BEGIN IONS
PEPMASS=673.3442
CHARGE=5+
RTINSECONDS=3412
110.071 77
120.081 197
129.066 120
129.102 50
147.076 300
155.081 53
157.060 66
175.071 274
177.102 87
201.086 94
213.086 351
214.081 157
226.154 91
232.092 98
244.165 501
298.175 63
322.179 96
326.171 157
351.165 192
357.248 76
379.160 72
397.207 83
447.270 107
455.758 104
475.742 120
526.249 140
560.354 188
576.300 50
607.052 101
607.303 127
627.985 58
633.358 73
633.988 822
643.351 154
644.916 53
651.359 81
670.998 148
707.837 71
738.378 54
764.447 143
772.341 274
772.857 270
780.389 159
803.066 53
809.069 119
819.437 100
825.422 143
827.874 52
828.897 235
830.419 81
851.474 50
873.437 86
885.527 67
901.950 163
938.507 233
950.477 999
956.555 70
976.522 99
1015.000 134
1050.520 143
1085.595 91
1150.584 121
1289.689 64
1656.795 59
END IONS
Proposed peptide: SSGFPVHLLPDIAEPGSVAGRTSHMWFEIPK
Match probability: 99%
Modifications: none
Chemical formula: C154H232N40O43S
Theoretical neutral mass: 3361.6918 Da
Precursor error: -2.1 ppm
Share of listed intensity explained: 71%
Cleavages seen: 17 of 30
Protein match: Sedoheptulokinase (SHPK, Q9UHJ6)
Residues: 219-249
Taxon: Homo sapiens
Order not fixed by the main ion series: P5-L8, P10-D11, S17-V18, A19-H24, F27-E28, P30-K31
Interpreted peaks: 110.071 is immonium H; 120.081 is immonium F; 129.066 is AG internal; 129.102 is y1-H2O; 147.076 is a2; 155.081 is PG internal; 157.060 is b2-H2O; 175.071 is b2; 201.086 is AE internal; 213.086 is PD internal; 214.081 is b3-H2O; 226.154 is y2-H2O; 232.092 is b3; 244.165 is y2; 326.171 is LPD internal; 351.165 is a4; 357.248 is y3; 379.160 is b4; 397.207 is PDIA internal; 447.270 is PVHL internal; 475.742 is y7 2+; 526.249 is PDIAE internal; 560.354 is PVHLL internal; 633.358 is y5; 633.988 is y17 3+; 738.378 is y20 3+; 780.389 is y13 2+; 809.069 is y22 3+; 819.437 is y6; 825.422 is b8; 873.437 is y15 2+; 901.950 is y16 2+; 938.507 is b9; 950.477 is y7; 1015.000 is y18 2+; 1050.520 is y19 2+; 1150.584 is b11

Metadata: Derived from Homo sapiens. The protease used was trypsin. The fragments were produced by HCD.